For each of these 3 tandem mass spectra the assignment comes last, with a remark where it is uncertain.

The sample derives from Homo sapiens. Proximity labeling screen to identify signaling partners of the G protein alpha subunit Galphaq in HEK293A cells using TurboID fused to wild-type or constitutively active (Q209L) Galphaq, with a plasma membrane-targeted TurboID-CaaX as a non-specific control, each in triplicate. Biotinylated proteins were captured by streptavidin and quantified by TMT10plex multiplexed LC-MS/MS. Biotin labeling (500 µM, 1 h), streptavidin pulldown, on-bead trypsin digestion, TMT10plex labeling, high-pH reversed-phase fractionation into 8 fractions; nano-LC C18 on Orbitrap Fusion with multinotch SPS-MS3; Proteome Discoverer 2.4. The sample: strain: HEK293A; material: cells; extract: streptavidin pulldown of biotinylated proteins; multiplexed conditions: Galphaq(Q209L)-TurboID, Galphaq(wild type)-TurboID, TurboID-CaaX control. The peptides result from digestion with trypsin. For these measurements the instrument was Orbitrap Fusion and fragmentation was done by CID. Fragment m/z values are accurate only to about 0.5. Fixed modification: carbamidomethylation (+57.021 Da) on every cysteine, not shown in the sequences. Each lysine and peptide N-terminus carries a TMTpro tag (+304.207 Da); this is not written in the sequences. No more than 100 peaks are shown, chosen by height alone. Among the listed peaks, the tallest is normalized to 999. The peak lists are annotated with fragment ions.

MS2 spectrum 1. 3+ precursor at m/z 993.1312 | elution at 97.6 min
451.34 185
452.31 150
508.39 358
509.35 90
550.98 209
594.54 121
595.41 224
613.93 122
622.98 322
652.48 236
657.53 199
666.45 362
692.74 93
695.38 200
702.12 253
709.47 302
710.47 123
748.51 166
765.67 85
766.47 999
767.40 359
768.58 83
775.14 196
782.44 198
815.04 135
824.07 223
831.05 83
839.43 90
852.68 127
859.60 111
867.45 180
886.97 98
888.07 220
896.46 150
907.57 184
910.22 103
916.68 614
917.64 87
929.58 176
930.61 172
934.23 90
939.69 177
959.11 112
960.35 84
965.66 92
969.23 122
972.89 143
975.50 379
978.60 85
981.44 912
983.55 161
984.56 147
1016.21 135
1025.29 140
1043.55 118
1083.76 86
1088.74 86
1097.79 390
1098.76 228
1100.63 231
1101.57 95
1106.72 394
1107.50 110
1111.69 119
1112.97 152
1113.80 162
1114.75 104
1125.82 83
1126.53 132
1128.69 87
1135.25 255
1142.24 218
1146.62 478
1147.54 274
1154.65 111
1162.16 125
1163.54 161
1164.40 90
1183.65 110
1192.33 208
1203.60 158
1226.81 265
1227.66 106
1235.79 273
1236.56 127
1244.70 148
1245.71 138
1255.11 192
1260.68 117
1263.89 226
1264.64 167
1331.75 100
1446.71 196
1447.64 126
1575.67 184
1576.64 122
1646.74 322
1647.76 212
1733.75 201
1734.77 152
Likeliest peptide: none found

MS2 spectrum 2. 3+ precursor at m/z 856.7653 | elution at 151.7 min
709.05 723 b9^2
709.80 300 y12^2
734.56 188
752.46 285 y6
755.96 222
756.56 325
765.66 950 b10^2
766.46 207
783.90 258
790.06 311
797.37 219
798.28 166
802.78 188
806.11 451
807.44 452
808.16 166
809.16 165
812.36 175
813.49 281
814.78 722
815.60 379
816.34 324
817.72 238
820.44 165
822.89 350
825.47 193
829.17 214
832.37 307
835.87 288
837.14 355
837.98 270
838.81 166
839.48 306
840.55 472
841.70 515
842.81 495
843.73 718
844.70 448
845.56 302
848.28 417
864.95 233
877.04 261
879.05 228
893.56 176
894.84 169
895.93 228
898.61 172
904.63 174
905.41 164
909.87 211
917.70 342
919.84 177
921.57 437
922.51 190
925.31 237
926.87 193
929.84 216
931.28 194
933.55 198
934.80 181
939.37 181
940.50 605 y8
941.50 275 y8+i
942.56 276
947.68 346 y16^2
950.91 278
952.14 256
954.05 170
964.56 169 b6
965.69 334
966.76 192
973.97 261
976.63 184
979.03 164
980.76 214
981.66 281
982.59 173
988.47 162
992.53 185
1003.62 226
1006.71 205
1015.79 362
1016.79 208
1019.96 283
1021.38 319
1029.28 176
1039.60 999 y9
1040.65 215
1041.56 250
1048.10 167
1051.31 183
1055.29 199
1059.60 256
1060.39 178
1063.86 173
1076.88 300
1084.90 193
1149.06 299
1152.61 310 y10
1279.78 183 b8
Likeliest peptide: LAWMGTWEHLVSTGFNQMR
P(correct): 0.60
Could also be: something unlisted (confidence 0.40)

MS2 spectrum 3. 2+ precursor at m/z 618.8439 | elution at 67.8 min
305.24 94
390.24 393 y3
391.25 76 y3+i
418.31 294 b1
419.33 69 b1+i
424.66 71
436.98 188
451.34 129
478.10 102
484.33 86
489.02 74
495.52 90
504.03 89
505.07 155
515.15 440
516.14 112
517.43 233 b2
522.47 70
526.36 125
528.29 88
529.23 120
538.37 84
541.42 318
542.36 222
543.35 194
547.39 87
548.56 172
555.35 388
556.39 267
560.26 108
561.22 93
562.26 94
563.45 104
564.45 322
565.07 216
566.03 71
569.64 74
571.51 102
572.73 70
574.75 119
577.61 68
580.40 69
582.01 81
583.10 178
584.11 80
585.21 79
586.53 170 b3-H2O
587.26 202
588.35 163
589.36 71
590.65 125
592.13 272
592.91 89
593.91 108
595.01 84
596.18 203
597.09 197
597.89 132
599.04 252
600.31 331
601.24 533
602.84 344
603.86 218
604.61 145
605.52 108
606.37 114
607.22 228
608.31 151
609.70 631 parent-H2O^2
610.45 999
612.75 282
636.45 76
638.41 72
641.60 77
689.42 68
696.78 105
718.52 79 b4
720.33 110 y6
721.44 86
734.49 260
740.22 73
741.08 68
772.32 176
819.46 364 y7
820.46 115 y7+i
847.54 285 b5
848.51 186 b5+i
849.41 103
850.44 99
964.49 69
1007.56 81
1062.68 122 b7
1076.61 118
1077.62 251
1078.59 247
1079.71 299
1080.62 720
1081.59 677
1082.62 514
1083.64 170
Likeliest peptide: LVSNESQR
P(correct): 0.65
Could also be: something unlisted (confidence 0.35)